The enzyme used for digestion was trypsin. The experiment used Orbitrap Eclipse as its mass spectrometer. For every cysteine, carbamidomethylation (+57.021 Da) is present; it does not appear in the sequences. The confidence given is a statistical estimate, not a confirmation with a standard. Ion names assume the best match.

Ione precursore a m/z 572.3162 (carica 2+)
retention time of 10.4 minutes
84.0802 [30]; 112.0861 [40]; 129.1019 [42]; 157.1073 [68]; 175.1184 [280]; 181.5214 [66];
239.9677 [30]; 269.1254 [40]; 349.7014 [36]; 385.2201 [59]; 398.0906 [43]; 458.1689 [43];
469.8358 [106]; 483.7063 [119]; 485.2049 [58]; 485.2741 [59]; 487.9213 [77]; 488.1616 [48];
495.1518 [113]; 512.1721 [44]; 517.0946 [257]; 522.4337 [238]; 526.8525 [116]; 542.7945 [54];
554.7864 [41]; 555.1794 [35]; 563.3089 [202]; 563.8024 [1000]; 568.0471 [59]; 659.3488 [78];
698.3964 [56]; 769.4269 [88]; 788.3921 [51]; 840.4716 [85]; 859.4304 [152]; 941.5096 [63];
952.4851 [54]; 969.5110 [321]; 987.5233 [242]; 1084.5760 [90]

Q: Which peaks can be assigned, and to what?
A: y1 +R at 175.12, y7 at 659.35, y8 +E at 788.39, y9 +A at 859.43, y10 +K at 987.52, b7 at 698.40, b7^2+ at 349.70, b8 +A at 769.43, b8^2+ at 385.22, b9 +A at 840.47, b10 +E at 969.51, y1-H2O at 157.11, b10-NH3 at 952.49, prec-H2O^2+ at 563.31, prec-NH3^2+ at 563.80, immonium K-NH3 at 84.08, immonium R-NH3 at 112.09

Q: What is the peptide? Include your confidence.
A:
1) RKAEAAAAAER, probability 99%

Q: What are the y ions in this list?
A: y1, y7, y8, y9 and y10.

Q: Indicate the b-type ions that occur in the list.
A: b7, b8, b9 and b10.